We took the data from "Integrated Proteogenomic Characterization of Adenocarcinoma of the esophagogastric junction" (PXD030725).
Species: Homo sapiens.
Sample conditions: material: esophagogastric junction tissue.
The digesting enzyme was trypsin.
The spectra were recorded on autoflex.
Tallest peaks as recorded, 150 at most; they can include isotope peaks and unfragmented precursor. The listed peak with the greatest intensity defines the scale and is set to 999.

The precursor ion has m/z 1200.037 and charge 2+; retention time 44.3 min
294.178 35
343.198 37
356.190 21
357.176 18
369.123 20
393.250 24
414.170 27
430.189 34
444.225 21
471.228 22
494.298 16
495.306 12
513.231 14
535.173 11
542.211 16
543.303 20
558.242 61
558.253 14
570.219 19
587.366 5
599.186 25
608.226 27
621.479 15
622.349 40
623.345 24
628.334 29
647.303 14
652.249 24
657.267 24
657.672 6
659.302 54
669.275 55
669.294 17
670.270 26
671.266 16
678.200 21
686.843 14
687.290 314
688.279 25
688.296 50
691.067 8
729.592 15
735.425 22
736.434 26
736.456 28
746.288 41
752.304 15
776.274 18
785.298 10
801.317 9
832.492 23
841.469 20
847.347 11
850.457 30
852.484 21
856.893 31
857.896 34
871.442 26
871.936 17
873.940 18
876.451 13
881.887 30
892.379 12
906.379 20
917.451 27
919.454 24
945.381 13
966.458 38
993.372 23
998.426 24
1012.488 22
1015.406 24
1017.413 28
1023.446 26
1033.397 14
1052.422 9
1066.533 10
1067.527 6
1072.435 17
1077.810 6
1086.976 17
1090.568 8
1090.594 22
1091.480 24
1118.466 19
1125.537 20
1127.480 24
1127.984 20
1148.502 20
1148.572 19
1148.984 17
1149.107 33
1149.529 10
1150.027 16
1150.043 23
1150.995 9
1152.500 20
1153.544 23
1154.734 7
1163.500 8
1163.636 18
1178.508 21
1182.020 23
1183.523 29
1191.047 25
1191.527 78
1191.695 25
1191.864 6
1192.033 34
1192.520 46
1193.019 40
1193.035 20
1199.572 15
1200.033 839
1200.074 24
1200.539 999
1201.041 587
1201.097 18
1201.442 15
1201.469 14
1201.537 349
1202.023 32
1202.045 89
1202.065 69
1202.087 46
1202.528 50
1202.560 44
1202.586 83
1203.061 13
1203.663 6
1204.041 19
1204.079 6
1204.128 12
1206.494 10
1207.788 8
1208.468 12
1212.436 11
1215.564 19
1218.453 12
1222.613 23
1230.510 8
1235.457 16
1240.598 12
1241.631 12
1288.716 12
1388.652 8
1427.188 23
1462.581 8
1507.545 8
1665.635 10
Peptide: VEQNSEPC[Carbamidomethyl]AGSSSESDLQTVFK (0.99)
Modifications: carbamidomethylation on C8; Share of listed intensity explained: 54%; Precursor neutral mass: 2398.059 Da; Order not fixed by the main ion series: V1-Q3, P7-A9, F21-K22
What each peak is:
y2	294.178
y3	393.250
y4	494.298
y5	622.349
y6	735.425
y7	850.457
y9	1066.533
y11	1240.598
y16++	856.893
b3	357.176
b4	471.228
b5	558.253
b6	687.290
b9	1015.406
b10	1072.435
b14	1462.581
y11-H2O	1222.613
b6-H2O	669.275
b6-NH3	670.270
precursor-H2O++	1191.047
precursor-NH3++	1191.527
precursor++	1200.033
internal LQT	343.198
b6 iso1	688.296
y9 iso1	1067.527
precursor-NH3++ iso1	1192.033
precursor++ iso1	1200.539
precursor++ iso2	1201.041